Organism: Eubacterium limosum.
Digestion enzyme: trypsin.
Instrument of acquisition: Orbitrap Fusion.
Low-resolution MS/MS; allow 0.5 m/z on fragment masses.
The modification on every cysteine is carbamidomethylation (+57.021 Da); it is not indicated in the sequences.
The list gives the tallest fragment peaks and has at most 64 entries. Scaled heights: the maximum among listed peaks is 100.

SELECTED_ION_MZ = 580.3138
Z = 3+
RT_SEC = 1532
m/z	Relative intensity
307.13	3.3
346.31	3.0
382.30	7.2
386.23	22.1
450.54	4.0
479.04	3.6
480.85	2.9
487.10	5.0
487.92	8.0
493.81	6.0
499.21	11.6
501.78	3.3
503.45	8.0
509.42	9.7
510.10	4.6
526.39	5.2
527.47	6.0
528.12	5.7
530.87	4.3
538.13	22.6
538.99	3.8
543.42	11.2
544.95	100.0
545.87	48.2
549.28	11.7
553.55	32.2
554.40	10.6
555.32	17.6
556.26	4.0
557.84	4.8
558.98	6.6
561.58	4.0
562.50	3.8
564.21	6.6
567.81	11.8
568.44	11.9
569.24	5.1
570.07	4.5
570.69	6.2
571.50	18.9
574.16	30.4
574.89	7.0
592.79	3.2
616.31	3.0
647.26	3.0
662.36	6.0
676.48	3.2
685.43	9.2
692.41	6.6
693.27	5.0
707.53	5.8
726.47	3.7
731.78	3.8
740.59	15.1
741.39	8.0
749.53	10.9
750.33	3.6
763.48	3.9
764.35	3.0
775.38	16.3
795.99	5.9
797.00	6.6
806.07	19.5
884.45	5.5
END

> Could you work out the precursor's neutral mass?
In daltons, 1737.920, from (m/z − 1.00728) × 3.

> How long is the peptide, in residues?
15 residues long.

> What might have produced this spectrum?
1) KIQSEFNEAHGIIPR (confident, 99%)

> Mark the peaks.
[(555.32, "y5"), (556.26, "y5 iso1"), (568.44, "y10-H2O++ or b5-H2O"), (574.16, "p-H2O+++"), (685.43, "y12++"), (692.41, "y6"), (740.59, "y13-H2O++"), (749.53, "y13++"), (763.48, "y7"), (806.07, "y14++")]

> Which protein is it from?
UvrABC system protein B (uvrB, A0ABT5UUB4), residues 571 to 585.

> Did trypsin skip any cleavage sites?
Number missed: 1, directly after K1.

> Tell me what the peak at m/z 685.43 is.
At m/z 685.43: y12++, corresponding to the last 12 residues (SEFNEAHGIIPR), charge 2+.